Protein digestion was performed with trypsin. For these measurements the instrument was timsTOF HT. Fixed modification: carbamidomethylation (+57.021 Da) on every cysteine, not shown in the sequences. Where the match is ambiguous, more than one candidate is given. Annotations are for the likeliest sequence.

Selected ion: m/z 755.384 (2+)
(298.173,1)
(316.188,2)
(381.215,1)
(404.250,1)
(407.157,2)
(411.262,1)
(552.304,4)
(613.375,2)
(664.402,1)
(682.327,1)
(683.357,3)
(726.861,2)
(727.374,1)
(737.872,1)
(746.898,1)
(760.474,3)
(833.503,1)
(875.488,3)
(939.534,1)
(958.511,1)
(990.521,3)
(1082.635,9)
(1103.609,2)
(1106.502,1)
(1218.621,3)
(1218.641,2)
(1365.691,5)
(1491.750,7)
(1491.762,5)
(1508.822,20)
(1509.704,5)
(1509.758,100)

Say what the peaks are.
404.250: y4, 760.474: y7 +RIS, 875.488: y8 +D, 990.521: y9 +D, 1103.609: y10 +I, 552.304: y10++, 1218.641: y11 +D, 1365.691: y12 +F, 683.357: y12++, 726.861: y13++ +S, 407.157: b4, 1106.502: b10, 682.327: b13++ +LGS, 1509.758: precursor

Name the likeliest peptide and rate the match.
GSFDIDDRISLGSK (prob. 0.99)

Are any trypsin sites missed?
1, C-terminal to R8.